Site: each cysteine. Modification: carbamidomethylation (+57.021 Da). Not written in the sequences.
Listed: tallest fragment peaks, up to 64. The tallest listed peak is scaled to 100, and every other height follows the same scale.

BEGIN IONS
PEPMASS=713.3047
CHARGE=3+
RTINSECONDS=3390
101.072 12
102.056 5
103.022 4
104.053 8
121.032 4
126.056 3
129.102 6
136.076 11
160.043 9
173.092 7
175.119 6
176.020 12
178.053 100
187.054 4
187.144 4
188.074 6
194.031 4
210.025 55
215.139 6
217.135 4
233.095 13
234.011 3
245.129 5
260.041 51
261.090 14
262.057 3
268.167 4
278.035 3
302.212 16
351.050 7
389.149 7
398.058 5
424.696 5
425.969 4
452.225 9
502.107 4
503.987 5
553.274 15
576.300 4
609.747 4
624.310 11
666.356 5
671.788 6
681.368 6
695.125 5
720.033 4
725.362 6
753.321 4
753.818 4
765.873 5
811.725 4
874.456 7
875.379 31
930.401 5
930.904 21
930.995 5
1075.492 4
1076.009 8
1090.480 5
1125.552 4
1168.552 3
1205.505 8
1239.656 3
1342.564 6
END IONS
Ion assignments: {"y1 +R": 175.119, "y4 +GYG": 452.225, "y5 +T": 553.274, "y6 +A": 624.310, "y7 +T": 725.362, "y10 +DSY": 1090.480, "y11 +D": 1205.505, "y12 +H": 1342.564, "y12²⁺": 671.788, "y13²⁺ +Y": 753.321, "y15²⁺ +PF": 875.379, "b2 +ME": 261.090, "b3 +Q": 389.149, "y16-H2O²⁺": 930.401, "y16-NH3²⁺": 930.904, "a2": 233.095, "immonium Q": 101.072, "immonium E": 102.056, "immonium M": 104.053, "immonium Y": 136.076, "y13²⁺ isotope": 753.818}
Leading candidate: MEQPFYHDDSYTATGYGR
Confidence: 99%
Mods: none | Calculated mass: 2136.8847 Da | Precursor mass error: +3.5 ppm | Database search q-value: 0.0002 | From protein: Transcription factor JunB (JUNB, P17275) | Protein positions: 5-22 | Organism: Homo sapiens | Observed mass: 2136.892 Da | Stretches of unproven order: M1-E2, P4-F5, D9-Y11, G15-G17

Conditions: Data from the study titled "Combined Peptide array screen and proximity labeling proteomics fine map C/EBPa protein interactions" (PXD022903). Source species: Homo sapiens. Sample details: strain: NB4; material: cells; extract: neutravidin pulldown of biotinylated proteins; method: BioID, label-free DDA, Q Exactive HF-X. The peptides result from digestion with trypsin. Fragmentation | HCD.